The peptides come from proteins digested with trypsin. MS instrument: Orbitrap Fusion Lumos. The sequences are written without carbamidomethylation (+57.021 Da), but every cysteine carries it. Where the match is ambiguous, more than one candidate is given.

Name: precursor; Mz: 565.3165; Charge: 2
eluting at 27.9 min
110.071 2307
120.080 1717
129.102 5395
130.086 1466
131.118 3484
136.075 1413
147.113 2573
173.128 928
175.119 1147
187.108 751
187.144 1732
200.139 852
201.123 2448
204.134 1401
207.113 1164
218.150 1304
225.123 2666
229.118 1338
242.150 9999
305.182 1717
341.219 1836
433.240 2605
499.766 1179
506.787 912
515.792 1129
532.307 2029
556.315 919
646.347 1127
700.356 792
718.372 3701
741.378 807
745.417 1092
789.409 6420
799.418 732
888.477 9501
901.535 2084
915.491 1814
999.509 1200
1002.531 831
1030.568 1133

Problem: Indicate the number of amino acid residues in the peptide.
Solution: It has 12 residues.

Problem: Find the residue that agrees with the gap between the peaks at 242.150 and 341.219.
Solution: The observed gap, 99.069, agrees with the residue mass of valine (V), 99.068.

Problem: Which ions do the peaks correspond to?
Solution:
y1-H2O	129.102
y1-NH3	130.086
y1	147.113
y2-NH3	187.108
int EV-CO	201.123
y2	204.134
b2-NH3	225.123
int EV	229.118
b2	242.150
y3	305.182
b3	341.219
y5	433.240
y11-H2O++	499.766
y6	532.307
y8-H2O	700.356
y8	718.372
y9	789.409
y10	888.477
y11-NH3	999.509

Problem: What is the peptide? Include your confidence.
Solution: LQVAGEVGATGK (0.99)

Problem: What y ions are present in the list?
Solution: y1, y2, y3, y5, y6, y8, y9 and y10.

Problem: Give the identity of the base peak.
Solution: m/z 242.150 is due to b2, that is, the first 2 residues (LQ), charge 1+.

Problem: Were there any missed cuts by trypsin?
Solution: Zero.